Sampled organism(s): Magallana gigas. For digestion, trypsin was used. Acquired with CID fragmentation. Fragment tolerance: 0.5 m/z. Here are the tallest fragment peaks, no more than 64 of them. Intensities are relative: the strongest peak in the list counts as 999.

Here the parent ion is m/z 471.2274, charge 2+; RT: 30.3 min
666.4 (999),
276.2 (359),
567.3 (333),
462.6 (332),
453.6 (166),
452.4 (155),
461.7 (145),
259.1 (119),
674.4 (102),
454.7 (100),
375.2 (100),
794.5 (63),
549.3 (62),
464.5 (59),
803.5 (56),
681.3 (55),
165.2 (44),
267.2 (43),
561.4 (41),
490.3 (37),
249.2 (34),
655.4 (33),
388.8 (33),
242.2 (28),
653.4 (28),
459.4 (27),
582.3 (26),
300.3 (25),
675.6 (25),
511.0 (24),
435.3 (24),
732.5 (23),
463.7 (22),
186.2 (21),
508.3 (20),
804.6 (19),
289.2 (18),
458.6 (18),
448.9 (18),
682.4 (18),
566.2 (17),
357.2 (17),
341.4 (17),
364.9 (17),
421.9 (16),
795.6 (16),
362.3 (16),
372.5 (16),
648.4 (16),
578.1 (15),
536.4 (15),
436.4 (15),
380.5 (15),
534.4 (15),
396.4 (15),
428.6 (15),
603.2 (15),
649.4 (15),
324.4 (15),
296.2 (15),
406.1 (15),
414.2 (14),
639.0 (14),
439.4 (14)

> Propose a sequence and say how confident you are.
- FQVDYNR - almost certain, 99%

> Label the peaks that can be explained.
259.1 b2-NH3, 276.2 b2, 375.2 b3, 435.3 y3-NH3, 452.4 y3, 462.6 parent-H2O^2, 490.3 b4, 549.3 y4-H2O, 567.3 y4, 653.4 b5, 666.4 y5, 794.5 y6, 795.6 y6 isotope

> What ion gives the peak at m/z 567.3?
The identity of the m/z 567.3 peak is y4: the last 4 residues (DYNR), charge 1+.

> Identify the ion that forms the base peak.
m/z 666.4 is due to y5, that is, the last 5 residues (VDYNR), charge 1+.

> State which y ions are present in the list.
y3, y4, y5 and y6.

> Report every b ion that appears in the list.
b2, b3, b4 and b5.